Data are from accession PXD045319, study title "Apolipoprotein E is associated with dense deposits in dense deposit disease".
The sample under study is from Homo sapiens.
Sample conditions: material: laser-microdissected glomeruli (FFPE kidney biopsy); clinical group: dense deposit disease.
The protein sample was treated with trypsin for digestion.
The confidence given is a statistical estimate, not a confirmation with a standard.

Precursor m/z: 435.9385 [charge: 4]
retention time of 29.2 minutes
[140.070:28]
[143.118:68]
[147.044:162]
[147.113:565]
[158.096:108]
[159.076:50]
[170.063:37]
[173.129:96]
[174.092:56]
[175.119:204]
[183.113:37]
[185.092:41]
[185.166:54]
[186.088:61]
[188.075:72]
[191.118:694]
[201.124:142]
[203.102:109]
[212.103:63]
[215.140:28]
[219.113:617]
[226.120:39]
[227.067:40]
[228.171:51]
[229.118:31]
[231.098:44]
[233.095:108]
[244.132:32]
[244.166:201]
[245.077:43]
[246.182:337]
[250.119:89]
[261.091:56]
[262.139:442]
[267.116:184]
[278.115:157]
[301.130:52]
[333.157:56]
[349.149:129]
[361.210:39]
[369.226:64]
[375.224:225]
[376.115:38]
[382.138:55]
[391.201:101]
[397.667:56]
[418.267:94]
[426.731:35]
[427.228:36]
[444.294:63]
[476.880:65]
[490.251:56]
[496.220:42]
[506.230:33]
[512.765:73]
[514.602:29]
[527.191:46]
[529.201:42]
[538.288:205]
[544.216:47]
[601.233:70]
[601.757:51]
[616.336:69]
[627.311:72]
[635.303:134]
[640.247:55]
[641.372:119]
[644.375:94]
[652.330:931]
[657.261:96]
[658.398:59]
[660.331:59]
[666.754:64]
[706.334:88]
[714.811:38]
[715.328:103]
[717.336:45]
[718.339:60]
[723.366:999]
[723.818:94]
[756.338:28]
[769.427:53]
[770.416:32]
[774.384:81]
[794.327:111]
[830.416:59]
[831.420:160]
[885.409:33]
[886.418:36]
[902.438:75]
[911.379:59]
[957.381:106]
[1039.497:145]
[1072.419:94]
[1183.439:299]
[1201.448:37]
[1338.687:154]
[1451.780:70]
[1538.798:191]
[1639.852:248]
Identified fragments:
| m/z | ion |
|---|---|
| 147.11 | y1 |
| 246.18 | y2 |
| 267.12 | a2 |
| 1039.50 | y8 |
| 723.82 | y11²⁺ |
| 774.38 | y6 |
| 902.44 | y7 |
| 627.31 | y5 |
| 490.25 | y4 |
| 228.17 | y2-H2O |
| 361.21 | y3 |
| 714.81 | y11-H2O²⁺ |
| 886.42 | y7-NH3+i |
| 885.41 | y7-NH3 |
ID: YMEDYHQFHEDVK
How sure: 90%
Other possibilities: n/a
Elemental formula: C78H105N19O25S
Precursor mass error: -0.0 ppm
Backbone bonds with an ion: 9 of 12
From protein: Periplakin (PPL, O60437)
Precursor neutral mass: 1739.725 Da
Order not fixed by the main ion series: Y1-M2, E3-Y5
Apparently also in the isolation window: FANYIDK [z=2] - b2 219.11, y2 262.14, b3 333.16, y3 375.22, b4 496.22, y4 538.29, y5 652.33, y6 723.37